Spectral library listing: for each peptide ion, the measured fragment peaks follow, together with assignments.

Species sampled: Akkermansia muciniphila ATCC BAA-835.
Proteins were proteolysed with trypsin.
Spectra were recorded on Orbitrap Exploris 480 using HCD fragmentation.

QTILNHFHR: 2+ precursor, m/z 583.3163
101.071 10 a1+
110.071 29 imm(H)
129.102 28
140.071 7
143.118 6
173.128 5
175.119 37 y1+
184.107 8
185.092 11
194.092 6
200.139 6
202.119 7 a2+
212.103 22 b2-H2O+
213.086 5 b2-NH3+
218.150 7
221.129 6
226.155 5
230.113 16 b2+
268.166 8
298.656 5 y4++
307.176 6
308.160 7
311.170 5
312.177 24 y2+
325.187 14 b3-H2O+
343.198 7 b3+
355.678 8 y5++
386.241 10
412.219 13 y6++
414.271 51
438.270 7 b4-H2O+
459.246 29 y3+
468.762 13 y7++
508.266 5
519.288 7 y8++
552.310 6 b5-H2O+
557.282 5
565.305 12
565.799 24
566.287 24
574.310 68 precursor-H2O++
574.804 100 precursor-NH3++
596.305 36 y4+
650.311 5
662.361 5
675.384 7
690.357 9 b6-NH3+
693.320 8 y5-NH3+
710.347 58 y5+
736.339 10
737.344 18
740.433 7
806.409 7 y6-NH3+
823.432 60 y6+
835.405 5
836.417 13
875.488 5
919.493 5 y7-NH3+
936.515 43 y7+
937.498 20
938.462 7
939.522 7
974.492 5 b8-NH3+
1037.565 9 y8+
Estimated confidence: 99%

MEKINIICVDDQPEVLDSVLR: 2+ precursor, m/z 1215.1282
129.102 85
135.020 8
135.076 14
159.092 7
175.118 22 y1+
197.165 6
228.133 13 internal-IN
240.134 11
261.091 17 b2+
288.204 8 y2+
341.219 15 internal-INI
389.185 37 b3+
399.224 10
414.259 9
469.314 16 internal-KINI
474.304 62 y4+
484.257 33 b4-H2O+
502.269 85 b4+
582.404 13
589.328 16 y5+
599.280 14 b5-NH3+
616.312 56 b5+
684.376 10
701.403 22 a6+
702.413 31 y6+
711.392 8 b6-H2O+
712.371 18 b6-NH3+
729.396 100 b6+
797.451 6
801.489 16 y7+
814.498 11
825.454 8 b7-NH3+
827.519 10
842.480 55 b7+
930.514 7
931.483 8
945.499 15 b8+
1027.577 80 y9+
1044.562 23 b9+
1045.551 14
1072.047 7
1085.091 23 y19++
1086.063 12
1138.611 15 y10-NH3+
1143.581 6
1149.601 7 y20++
1155.633 61 y10+
1159.599 14
1206.130 10 precursor-H2O++
1206.617 46 precursor-NH3++
1270.663 45 y11+
1274.609 24 b11+
1382.724 8
1385.693 68 y12+
1402.666 13 b12+
1484.757 29 y13+
1587.768 96 y14+
1700.860 70 y15+
1702.798 19
1813.933 15 y16+
1927.961 27 y17+
1928.992 35
1929.964 11
2042.073 8
Estimated confidence: 99%

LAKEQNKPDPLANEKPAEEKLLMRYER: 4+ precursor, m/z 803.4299
129.102 69
157.133 10 a2+
175.119 15 y1+
200.140 8 internal-AK
209.104 21
308.172 9
442.266 16 b4+
512.775 29 b9++
554.816 9 y8++
555.315 11 y8++ 13C
570.323 9 b5+
617.843 9 b11++
618.348 10 b11++ 13C
653.362 14 b12++
659.682 9 y16+++
684.369 9 b6+
704.362 17
705.405 12
729.725 67 y18+++
753.397 10
753.642 12
757.398 26 y25++++
757.651 63 y25++++ 13C
757.900 63 y25++++ 13C2
767.906 100 y12++
774.910 9 b14++
775.165 14
775.408 36
775.659 26
794.923 9
795.417 16
799.175 29 precursor-NH3++++
799.425 53 precursor-NH3++++ 13C
799.675 48 precursor-NH3++++ 13C2
801.402 9
812.462 16 b7+
831.956 23 y13++
838.949 15 b15++
843.450 15
843.774 9
881.472 10
881.793 11
896.473 13 y14++
918.144 12
923.818 8 y23+++
944.474 10
944.977 22 y15-NH3++
953.497 35 y15++
961.166 14
961.799 8
966.836 17 y24+++
967.167 33 y24+++ 13C
981.005 8
989.013 40 y16++
1009.865 16
1010.496 11
1024.540 28 b9+
1051.057 14
1051.543 13
1085.581 9 y18-NH3++
1094.092 45 y18++
1094.584 66 y18++ 13C
1100.596 26
1200.123 22 y20++
Estimated confidence: 99%